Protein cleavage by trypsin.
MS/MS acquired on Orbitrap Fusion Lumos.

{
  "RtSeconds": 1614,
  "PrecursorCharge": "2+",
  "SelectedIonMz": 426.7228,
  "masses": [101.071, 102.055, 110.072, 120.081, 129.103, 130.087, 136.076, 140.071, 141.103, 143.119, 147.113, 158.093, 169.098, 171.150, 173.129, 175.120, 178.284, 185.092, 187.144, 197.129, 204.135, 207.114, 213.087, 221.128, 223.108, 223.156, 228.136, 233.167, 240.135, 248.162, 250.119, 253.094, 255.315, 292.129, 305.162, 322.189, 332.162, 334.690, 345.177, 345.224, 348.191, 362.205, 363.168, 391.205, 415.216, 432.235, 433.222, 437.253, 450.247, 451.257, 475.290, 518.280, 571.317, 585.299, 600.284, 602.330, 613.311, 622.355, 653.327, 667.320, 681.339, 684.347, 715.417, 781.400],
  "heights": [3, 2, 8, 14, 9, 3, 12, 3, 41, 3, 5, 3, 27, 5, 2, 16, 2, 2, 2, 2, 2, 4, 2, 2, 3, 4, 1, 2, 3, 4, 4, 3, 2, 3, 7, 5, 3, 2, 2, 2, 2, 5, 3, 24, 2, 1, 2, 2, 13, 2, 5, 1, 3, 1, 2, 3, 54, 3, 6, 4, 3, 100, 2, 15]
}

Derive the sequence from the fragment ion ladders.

In neutral form, the 2+ precursor at m/z 426.7228 has a mass of 851.431 Da.

y ions in order from the C-terminus, measured from water plus a proton (19.018):
y1 175.120: +156.102 = R
y2 322.189: +147.069 = F
y3 450.247: +128.058 = Q
y4 613.311: +163.064 = Y
y5 684.347: +71.036 = A
y6 781.400: +97.053 = P
Intact peptide (MH+) less the final y ion: 71.04 = A

For the b series, read from the N-terminus and start from a proton (1.007):
b2 169.098: +168.091 = a mass that would fit A + P
b3 240.135: +71.037 = A

The peptide matched here is APAYQFR; its mass is calculated as 851.429 Da.

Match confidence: 0.99
Identified fragments:
imm(Q): 101.071
imm(F): 120.081
imm(Y): 136.076
a2+: 141.103
y1-NH3+: 158.093
b2+: 169.098
y1+: 175.120
b3+: 240.135
int. YQ: 292.129
y2-NH3+: 305.162
y2+: 322.189
int. PAY: 332.162
int. AYQ: 363.168
y6++: 391.205
y3-H2O+: 432.235
y3-NH3+: 433.222
y3+: 450.247
y4+: 613.311
y5-NH3+: 667.320
y5+: 684.347
y6+: 781.400